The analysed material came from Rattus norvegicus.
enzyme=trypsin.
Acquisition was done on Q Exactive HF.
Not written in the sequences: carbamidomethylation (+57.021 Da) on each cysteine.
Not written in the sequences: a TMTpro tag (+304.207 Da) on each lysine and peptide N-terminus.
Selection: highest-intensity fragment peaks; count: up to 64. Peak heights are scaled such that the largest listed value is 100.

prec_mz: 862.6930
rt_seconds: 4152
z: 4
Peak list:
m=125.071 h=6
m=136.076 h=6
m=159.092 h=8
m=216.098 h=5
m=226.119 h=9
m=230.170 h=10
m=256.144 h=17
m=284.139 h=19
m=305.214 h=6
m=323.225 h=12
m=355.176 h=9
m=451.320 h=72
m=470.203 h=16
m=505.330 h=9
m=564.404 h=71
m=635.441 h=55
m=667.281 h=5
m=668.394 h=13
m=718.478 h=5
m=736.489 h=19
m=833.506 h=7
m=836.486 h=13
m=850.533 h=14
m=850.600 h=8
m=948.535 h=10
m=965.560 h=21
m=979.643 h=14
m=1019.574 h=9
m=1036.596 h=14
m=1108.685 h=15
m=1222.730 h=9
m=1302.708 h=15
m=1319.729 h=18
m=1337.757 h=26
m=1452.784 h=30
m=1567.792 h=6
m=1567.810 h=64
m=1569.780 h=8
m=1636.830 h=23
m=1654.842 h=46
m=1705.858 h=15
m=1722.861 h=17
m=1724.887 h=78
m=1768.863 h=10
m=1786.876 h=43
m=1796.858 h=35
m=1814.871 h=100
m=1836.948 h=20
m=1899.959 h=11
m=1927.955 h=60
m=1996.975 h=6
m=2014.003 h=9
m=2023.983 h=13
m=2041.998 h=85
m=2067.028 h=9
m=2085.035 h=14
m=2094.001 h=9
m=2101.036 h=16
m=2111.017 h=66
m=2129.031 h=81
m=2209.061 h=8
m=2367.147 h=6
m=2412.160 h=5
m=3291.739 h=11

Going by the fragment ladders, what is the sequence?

The 4+ precursor at m/z 862.6930 corresponds to a neutral mass of 3446.743 Da.

y series (read from the C-terminus; start 19.018, water plus a proton):
y1 451.320: +432.302 = K(+304.21)
y2 564.404: +113.084 = L/I
y3 635.441: +71.037 = A
y4 736.489: +101.048 = T
y5 850.533: +114.044 = N
y6 965.560: +115.027 = D
y7 1036.596: +71.036 = A
y9 1319.729: +283.133 = a gap that could be P + W
y? 2111.017: +791.288 = residues not identified by this step
Subtracting the last y ion from MH+: 1336.73 = residues not identified by this step

The b-ion series, read from the N-terminus, with a start of 1.007 (one proton):
b2 850.600: +849.593 = a gap that could be K(+304.21) + L/I, after taking off the terminal +304.21
b3 979.643: +129.043 = E
b4 1108.685: +129.042 = E
b5 1222.730: +114.045 = N
b6 1337.757: +115.027 = D
b7 1452.784: +115.027 = D
b8 1567.810: +115.026 = D
b9 1654.842: +87.032 = S
b10 1814.871: +160.029 = C(+57.02)
b11 1927.955: +113.084 = L/I
b12 2041.998: +114.043 = N
b13 2129.031: +87.033 = S
b15 2412.160: +283.129 = a gap that could be P + W

Putting the steps together: [849.593]EENDDDSCLNS[283.129]ADNTALK. This is not a full sequence. Read L as L or I.

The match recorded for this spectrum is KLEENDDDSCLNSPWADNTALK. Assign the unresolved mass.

The gap of 849.593 is [TMTpro]-K[TMTpro]L, calculated 849.593.
The gap of 283.129 is PW, calculated 283.132.
Calculated mass 3446.745 Da; observed 3446.743 Da.

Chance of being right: 99%
Marked peaks: 451.320 y1 | 564.404 y2 | 635.441 y3 | 736.489 y4 | 850.533 y5 | 965.560 y6 | 1036.596 y7 | 1319.729 y9 | 2111.017 y16 | 850.600 b2 | 979.643 b3 | 1108.685 b4 | 1222.730 b5 | 1337.757 b6 | 1452.784 b7 | 1567.810 b8 | 1654.842 b9 | 1814.871 b10 | 1927.955 b11 | 2041.998 b12 | 2129.031 b13 | 2412.160 b15 | 718.478 y4-H2O | 833.506 y5-NH3 | 948.535 y6-NH3 | 1019.574 y7-NH3 | 1302.708 y9-NH3 | 1636.830 b9-H2O | 1796.858 b10-H2O | 2023.983 b12-H2O | 2209.061 b14-NH3 | 1786.876 a10 | 1899.959 a11 | 2014.003 a12 | 2101.036 a13 | 216.098 int(NT) | 256.144 int(PW-CO) | 284.139 int(PW) | 355.176 int(PWA) | 470.203 int(PWAD) | 159.092 immonium W | 305.214 cleaved tag